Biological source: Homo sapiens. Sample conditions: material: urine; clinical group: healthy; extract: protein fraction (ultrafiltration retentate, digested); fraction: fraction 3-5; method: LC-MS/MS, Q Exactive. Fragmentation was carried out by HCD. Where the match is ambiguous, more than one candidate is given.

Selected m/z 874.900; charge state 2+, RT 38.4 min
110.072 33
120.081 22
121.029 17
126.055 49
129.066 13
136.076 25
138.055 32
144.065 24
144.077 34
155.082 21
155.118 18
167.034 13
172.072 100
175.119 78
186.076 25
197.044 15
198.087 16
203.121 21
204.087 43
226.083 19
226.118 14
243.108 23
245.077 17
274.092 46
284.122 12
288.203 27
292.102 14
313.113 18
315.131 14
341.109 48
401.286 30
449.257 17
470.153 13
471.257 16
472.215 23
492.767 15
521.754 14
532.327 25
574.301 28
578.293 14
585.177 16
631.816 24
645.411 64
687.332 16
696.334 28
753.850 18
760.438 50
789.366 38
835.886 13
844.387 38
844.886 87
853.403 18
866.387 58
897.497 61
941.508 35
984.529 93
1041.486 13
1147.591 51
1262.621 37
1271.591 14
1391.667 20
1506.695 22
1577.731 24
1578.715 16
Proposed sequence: [Carbamyl]-QADEDYSHDLMLLR
Confidence in the match: 99%
Molecular formula: C73H113N21O27S
Matched intensity: 61%
Protein match: Kallikrein-1 (KLK1, P06870)
Position in protein: 112-125
Taxon: Homo sapiens
Neutral mass: 1747.785 Da
Peaks accounted for: 110.072 is immonium H; 136.076 is immonium Y; 144.077 is a1; 172.072 is b1; 175.119 is y1; 226.083 is b2-NH3; 243.108 is b2; 245.077 is int(DE); 288.203 is y2; 341.109 is b3-NH3; 401.286 is y3; 449.257 is y7²⁺; 470.153 is b4-NH3; 492.767 is y8²⁺; 532.327 is y4; 574.301 is y9²⁺; 585.177 is b5-NH3; 631.816 is y10²⁺; 645.411 is y5; 687.332 is y11-H2O²⁺; 696.334 is y11²⁺; 753.850 is y12²⁺; 760.438 is y6; 789.366 is y13²⁺; 866.387 is p-NH3²⁺; 897.497 is y7; 984.529 is y8; 1147.591 is y9; 1262.621 is y10; 1391.667 is y11; 1506.695 is y12; 1577.731 is y13